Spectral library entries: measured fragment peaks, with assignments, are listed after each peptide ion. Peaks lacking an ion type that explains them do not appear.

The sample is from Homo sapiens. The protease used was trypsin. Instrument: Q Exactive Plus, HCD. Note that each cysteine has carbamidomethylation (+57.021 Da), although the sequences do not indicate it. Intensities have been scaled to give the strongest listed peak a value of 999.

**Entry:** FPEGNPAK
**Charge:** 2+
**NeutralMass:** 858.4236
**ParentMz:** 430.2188
#Product m/z  int  Annotation
120.081  710  immonium F
129.102  175  y1-H2O+
130.086  71  y1-NH3+
147.113  154  y1+
199.108  52  internal PE-CO
217.134  98  a2+
218.151  19  y2+
227.103  65  internal PE
245.129  50  b2+
315.203  125  y3+
347.680  28  y7-H2O++
356.685  999  y7++
374.167  14  b3+
398.167  113  internal PEGN
486.267  165  y5+
495.219  16  internal PEGNP
545.234  97  b5+
566.257  34  internal PEGNPA
597.302  42  y6-H2O+
615.310  357  y6+
695.335  13  y7-NH3+
712.363  387  y7+
Match probability: 99%

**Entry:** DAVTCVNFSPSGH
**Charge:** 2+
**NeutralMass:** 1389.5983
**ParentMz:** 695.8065
#Product m/z  int  Annotation
110.071  494  immonium H
120.081  156  immonium F
133.043  227  immonium C(cam)
156.077  271  y1+
159.076  222  a2+
187.071  869  b2+
195.088  179  y2-H2O+
213.099  176  y2+
286.139  449  b3+
387.190  197  b4+
397.185  999  y4+
484.215  591  y5+
631.288  337  y6+
745.326  706  y7+
844.392  586  y8+
1004.425  368  y9+
1105.475  766  y10+
1160.501  328  b11-H2O+
Match probability: 99%

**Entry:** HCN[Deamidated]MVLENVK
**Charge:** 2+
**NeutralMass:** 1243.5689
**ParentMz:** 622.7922
#Product m/z  int  Annotation
110.071  999  immonium H
129.102  675  y1-H2O+
130.086  247  y1-NH3+
147.113  442  y1+
246.179  128  y2+
298.097  255  b2+
343.196  71  y3-NH3+
360.221  131  y3+
378.660  63  b6++
413.119  77  b3+
489.262  83  y4+
544.159  98  b4+
602.350  157  y5+
643.233  216  b5+
756.318  215  b6+
832.447  106  y7+
885.356  309  b7+
947.485  340  y8+
999.395  264  b8+
1098.459  80  b9+
1099.465  98  b9+ isotope
1107.518  373  y9+
Match probability: 99%

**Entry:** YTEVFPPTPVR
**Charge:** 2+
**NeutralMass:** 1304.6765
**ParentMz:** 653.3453
#Product m/z  int  Annotation
120.081  116  immonium F
136.076  269  immonium Y
175.119  123  y1+
201.124  121  internal EV-CO
203.103  51  internal TE-CO
229.119  45  internal EV
231.098  99  internal TE
237.122  118  a2+
247.108  141  b2-H2O+
265.120  118  b2+
312.155  38  internal TEV-H2O
330.166  87  internal TEV
333.702  111  y6++
376.150  222  b3-H2O+
394.161  198  b3+
398.229  55  y7-H2O++
465.234  77  a4+
493.229  70  b4+
569.344  115  y5+
666.393  999  y6+
795.443  225  y7-H2O+
796.434  100  y7-NH3+
813.463  464  y7+
894.515  93  y8-H2O+
912.529  104  y8+
1041.571  106  y9+
Match probability: 99%

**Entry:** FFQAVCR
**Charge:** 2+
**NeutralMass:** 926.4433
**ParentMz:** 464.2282
#Product m/z  int  Annotation
120.081  999  immonium F
175.119  56  y1+
267.150  488  a2+
276.136  35  internal FQ
295.144  63  b2+
318.122  31  y2-NH3+
335.151  73  y2+
434.218  128  y3+
505.256  314  y4+
616.292  156  y5-NH3+
633.314  644  y5+
780.379  162  y6+
Match probability: 99%